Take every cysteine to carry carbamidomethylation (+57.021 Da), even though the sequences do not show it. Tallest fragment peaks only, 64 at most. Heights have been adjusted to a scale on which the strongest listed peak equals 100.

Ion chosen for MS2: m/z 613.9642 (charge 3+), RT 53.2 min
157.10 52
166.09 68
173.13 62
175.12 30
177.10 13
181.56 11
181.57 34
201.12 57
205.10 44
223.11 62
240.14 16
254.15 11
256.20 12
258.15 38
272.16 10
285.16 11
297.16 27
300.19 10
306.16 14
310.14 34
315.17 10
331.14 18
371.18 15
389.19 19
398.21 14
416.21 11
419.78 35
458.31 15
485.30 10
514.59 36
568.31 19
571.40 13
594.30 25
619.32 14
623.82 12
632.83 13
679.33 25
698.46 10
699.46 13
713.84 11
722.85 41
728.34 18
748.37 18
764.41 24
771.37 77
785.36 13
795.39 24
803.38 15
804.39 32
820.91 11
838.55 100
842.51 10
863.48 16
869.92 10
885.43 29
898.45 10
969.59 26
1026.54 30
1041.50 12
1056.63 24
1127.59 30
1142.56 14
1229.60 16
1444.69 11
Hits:
1. TMEDVHTYVK[Acetyl]NFASR | firm
PTMs: acetylation on K10 | Molecular formula: C80H122N22O26S | Precursor error: +4.7 ppm | Explained intensity: 19% | Observed mass: 1838.871 Da | Residues the ladder does not order: E3-V5, N11-S14
Fragment annotation: 175.12 [y1 +R], 594.30 [y5], 764.41 [y6 +K[Acetyl]], 863.48 [y7 +V], 1026.54 [y8 +Y], 1127.59 [y9 +T], 632.83 [y10²⁺ +H], 804.39 [y13²⁺ +EDV], 869.92 [y14²⁺ +M], 623.82 [y10-H2O²⁺], 795.39 [y13-H2O²⁺], 205.10 [a2]

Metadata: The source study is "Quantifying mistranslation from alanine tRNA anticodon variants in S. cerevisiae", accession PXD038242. Sample organism: Saccharomyces cerevisiae. The study measures how much alanine is wrongly incorporated into yeast proteins when cells express one of 57 alanine tRNAs with altered anticodons. Each strain carries a single-copy plasmid with one tRNA variant under doxycycline induction, and the proteome is analysed by LC-MS/MS to detect substitutions of the codon-specified amino acid by alanine. Enzymatic digestion was performed using trypsin. The spectra come from Orbitrap Eclipse, and fragmentation was by HCD.